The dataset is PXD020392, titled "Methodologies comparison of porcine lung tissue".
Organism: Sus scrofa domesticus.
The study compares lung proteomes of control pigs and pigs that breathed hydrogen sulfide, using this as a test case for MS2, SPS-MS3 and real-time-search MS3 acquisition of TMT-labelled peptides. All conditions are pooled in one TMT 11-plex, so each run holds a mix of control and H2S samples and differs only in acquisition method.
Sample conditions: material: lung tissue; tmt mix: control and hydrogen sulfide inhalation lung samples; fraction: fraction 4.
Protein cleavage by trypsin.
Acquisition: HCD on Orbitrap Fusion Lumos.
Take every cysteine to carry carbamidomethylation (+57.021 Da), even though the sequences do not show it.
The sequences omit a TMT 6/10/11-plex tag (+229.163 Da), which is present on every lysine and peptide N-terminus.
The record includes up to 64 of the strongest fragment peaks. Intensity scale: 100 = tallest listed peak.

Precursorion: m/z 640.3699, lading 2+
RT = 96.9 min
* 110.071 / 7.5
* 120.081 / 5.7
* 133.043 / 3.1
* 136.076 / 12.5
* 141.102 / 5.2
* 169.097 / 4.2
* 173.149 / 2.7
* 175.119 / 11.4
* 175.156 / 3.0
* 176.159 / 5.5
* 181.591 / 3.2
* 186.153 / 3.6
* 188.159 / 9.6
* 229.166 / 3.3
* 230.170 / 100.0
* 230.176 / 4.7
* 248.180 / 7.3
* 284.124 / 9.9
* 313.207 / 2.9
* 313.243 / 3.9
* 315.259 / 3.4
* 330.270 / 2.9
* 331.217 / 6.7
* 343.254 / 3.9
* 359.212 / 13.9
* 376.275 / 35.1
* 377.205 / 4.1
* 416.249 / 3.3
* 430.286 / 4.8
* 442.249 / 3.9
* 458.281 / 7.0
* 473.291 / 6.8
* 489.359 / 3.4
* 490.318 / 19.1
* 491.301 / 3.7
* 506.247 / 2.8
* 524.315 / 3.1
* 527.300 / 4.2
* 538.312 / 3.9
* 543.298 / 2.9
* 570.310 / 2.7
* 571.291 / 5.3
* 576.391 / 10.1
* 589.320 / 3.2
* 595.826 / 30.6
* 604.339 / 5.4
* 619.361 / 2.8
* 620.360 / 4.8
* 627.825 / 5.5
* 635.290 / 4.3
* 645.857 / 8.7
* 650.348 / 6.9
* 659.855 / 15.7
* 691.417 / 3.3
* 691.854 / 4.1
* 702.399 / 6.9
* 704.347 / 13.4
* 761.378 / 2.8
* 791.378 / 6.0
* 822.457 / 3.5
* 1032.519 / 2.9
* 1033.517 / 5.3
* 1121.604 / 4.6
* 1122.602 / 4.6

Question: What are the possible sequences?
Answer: EVMDSLK - secure, 99%

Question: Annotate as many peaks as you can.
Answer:
* 376.275 = y(1)
* 489.359 = y(2)
* 576.391 = y(3)
* 691.417 = y(4)
* 822.457 = y(5)
* 359.212 = b(1)
* 458.281 = b(2)
* 589.320 = b(3)
* 704.347 = b(4)
* 791.378 = b(5)
* 331.217 = a(1)
* 430.286 = a(2)
* 230.170 = tag ion

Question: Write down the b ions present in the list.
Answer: b1, b2, b3, b4 and b5.